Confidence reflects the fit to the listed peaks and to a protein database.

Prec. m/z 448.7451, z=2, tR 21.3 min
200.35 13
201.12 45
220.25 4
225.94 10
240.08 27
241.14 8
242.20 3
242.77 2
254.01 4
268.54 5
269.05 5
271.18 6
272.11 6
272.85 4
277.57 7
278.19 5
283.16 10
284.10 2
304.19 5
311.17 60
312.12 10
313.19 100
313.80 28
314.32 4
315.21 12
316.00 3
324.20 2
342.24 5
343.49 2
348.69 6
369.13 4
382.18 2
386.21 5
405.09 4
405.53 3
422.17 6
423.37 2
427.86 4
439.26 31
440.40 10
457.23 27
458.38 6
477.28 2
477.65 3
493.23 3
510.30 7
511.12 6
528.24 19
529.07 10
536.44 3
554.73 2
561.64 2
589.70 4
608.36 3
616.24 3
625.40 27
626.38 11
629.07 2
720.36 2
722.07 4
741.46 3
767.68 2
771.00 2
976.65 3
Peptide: EAAPAAAKPA (prob. 0.99)
Modifications: none
Theoretical neutral mass: 895.4763 Da
Precursor error: -0.8 ppm
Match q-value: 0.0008
Neutral mass: 895.476 Da
Termini: one end was not made by the enzyme
Fragment assignments:
| m/z | ion |
|---|---|
| 315.21 | y3 |
| 386.21 | y4 |
| 457.23 | y5 |
| 528.24 | y6 |
| 625.40 | y7 |
| 313.19 | y7++ |
| 348.69 | y8++ |
| 201.12 | b2 |
| 272.11 | b3 |
| 369.13 | b4 |
| 510.30 | y6-H2O |
| 608.36 | y7-NH3 |
| 422.17 | b5-H2O |
| 493.23 | b6-H2O |
| 439.26 | p-H2O++ |
| 423.37 | b5-H2O isotope |
| 458.38 | y5 isotope |
| 626.38 | y7 isotope |

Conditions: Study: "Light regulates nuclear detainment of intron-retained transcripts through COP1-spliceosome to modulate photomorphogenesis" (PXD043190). Sample species: Arabidopsis thaliana. Experimental condition: genotype: DCS5 overexpression (YFP tag); treatment: immunoprecipitation bait DCS5 (YFP tag). Proteins were subjected to digestion with trypsin. Fragmentation: HCD; instrument: Orbitrap Fusion. Fragment tolerance: 0.5 m/z.